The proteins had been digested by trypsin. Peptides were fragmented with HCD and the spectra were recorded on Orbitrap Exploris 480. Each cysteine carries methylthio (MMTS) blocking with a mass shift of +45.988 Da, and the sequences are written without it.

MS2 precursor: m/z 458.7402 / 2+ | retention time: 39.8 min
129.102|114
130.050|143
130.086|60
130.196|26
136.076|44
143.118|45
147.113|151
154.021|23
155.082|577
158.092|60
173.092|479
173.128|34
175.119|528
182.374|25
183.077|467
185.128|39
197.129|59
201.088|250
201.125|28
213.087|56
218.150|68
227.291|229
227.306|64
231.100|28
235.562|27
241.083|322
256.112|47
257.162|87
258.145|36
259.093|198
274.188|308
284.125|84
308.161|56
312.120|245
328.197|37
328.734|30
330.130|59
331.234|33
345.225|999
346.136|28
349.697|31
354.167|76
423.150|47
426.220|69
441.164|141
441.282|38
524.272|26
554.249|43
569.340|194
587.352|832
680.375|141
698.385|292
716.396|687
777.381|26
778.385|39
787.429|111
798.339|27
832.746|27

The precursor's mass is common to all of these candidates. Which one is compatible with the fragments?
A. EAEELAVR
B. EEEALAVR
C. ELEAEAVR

Option: A; peptide: EAEELAVR. b and y ions with a match: 8 for A, 5 for B and 4 for C.

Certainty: 99%
Identified fragments: y1-NH3 at 158.092; a2 at 173.092; y1 at 175.119; b2-H2O at 183.077; int(LA) at 185.128; b2 at 201.088; int(EE-CO) at 231.100; int(EE-H2O) at 241.083; y2-NH3 at 257.162; int(EE) at 259.093; y2 at 274.188; b3-H2O at 312.120; y3-NH3 at 328.197; b3 at 330.130; y3 at 345.225; y6-H2O^2 at 349.697; b4-H2O at 441.164; y4-NH3 at 441.282; b5-H2O at 554.249; y5-H2O at 569.340; y5 at 587.352; y6-H2O at 698.385; y6 at 716.396; y7 at 787.429